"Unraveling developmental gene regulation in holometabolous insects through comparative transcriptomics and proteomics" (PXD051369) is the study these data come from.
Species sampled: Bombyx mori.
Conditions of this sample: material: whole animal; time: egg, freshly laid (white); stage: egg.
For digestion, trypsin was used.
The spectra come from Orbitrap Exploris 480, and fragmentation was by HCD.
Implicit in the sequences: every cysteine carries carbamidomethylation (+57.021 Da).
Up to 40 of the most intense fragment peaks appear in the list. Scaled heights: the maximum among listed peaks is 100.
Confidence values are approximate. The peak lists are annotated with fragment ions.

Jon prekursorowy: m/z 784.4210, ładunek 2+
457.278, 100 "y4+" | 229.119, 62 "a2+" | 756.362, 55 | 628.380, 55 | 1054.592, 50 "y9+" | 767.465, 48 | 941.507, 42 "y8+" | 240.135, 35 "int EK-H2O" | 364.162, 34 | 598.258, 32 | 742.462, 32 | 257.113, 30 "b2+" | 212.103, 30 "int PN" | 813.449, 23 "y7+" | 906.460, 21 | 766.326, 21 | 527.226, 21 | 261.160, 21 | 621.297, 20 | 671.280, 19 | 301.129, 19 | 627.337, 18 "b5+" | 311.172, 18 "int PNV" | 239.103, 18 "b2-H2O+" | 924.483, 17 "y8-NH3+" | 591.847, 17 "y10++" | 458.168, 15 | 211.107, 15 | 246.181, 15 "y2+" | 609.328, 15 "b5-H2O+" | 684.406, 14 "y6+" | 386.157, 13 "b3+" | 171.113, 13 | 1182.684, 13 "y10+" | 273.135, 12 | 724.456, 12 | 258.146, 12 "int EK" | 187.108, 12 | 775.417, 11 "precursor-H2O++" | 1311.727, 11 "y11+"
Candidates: {"(+42.01)-DVEKLQENLPNVK": "high"}
PTMs: acetylation on the N-terminus | Precursor mass error: +1.3 ppm | Explained intensity: 54% | Bonds covered: 8 of 12 | Protein match: Egg-specific protein (693022, Q17219) | Protein positions: 509-521 | Residues whose order the peaks leave open: D1-V2, N8-L9, P10-N11, V12-K13